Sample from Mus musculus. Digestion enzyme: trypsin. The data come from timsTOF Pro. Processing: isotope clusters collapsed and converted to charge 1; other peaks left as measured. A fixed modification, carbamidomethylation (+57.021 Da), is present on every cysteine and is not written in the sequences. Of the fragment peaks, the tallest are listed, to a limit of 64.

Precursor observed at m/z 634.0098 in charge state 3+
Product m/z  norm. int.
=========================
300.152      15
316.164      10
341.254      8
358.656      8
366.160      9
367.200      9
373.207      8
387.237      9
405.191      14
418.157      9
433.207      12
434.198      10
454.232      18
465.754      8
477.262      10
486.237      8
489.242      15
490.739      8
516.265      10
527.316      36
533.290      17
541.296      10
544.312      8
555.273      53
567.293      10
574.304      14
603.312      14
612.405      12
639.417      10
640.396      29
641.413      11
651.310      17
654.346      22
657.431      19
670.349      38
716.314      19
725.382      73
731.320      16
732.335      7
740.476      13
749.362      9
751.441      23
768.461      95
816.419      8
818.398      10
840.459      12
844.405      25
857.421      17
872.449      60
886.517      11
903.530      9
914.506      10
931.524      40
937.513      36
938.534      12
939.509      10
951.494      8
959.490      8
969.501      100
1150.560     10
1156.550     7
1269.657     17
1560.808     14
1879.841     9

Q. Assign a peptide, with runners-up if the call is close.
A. KVLEGLQYPFAVTSYGK
Posterior probability: 0.99

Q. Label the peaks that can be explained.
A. 969.501: y(9), 768.461: b(7), 725.382: y(7), 872.449: y(8), 555.273: y(5), 931.524: b(8), 527.316: b(5), 640.396: b(6), 751.441: b(7)-NH3, 654.346: y(6), 454.232: y(4), 300.152: internal LEG, 603.312: internal PFAVTS, 612.405: a(6), 316.164: internal PFA, 914.506: b(8)-NH3, 903.530: a(8), 367.200: y(3), 951.494: y(9)-H2O, 341.254: b(3)

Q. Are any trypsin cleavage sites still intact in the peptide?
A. missed=1; after K1.

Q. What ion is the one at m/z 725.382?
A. The peak at m/z 725.382 comes from y(7), that is, the last 7 residues (AVTSYGK), charge 1+.

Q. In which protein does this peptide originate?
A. Nidogen-1 (Nid1, P10493), residues 1143 to 1159.